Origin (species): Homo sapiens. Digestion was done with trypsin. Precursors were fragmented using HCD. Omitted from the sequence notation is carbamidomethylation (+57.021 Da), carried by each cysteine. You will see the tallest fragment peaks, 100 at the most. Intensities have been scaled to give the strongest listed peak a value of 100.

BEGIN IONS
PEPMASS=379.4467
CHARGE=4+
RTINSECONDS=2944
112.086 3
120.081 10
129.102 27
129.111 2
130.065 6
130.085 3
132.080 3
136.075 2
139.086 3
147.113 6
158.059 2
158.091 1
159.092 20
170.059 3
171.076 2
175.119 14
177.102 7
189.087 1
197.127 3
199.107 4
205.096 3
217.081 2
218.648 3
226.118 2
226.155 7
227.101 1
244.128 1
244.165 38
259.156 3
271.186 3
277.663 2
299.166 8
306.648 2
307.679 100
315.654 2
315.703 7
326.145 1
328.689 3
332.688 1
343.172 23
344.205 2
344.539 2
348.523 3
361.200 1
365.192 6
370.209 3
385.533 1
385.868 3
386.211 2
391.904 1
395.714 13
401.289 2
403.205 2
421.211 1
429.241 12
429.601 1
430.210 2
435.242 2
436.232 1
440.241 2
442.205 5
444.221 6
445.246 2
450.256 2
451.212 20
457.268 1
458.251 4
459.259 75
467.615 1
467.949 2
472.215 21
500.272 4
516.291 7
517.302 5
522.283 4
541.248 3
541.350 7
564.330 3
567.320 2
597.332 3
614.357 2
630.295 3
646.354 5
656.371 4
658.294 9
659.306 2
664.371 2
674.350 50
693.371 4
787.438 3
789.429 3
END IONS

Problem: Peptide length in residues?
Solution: Its length is 11 residues.

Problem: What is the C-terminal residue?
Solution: Arginine [R].

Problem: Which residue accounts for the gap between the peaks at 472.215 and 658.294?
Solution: The difference is 186.079, which corresponds to tryptophan (W), residue mass 186.079.

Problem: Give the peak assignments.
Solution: 175.119: y1 +R, 517.302: y3 +WR, 259.156: y3++, 614.357: y4 +P, 307.679: y4++, 365.192: y5++ +D, 429.241: y6++ +K, 522.283: y7++ +W, 348.523: y7+++, 343.172: b3 +RAD, 472.215: b4 +E, 658.294: b5 +W, 451.212: b7++ +KD, 158.091: y1-NH3, 500.272: y3-NH3, 597.332: y4-NH3, 299.166: y4-NH3++, 326.145: b3-NH3, 442.205: b7-H2O++, 129.111: a1, 444.221: a4, 630.295: a5, 430.210: int(WKD), 440.241: int(PWR), 112.086: imm(R-NH3), 159.092: imm(W)

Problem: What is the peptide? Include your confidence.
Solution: RADEWKDPWRR [high, 99%]

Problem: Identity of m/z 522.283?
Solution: It is y7++ at m/z 522.283: the last 7 residues (WKDPWRR), charge 2+.

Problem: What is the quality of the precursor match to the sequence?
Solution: Error in ppm: +2.5 (calculated m/z 379.4457).

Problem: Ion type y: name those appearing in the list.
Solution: y1, y3, y4, y5, y6 and y7.

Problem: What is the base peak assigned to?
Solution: That's y4++ at m/z 307.679, in other words the last 4 residues (PWRR), charge 2+.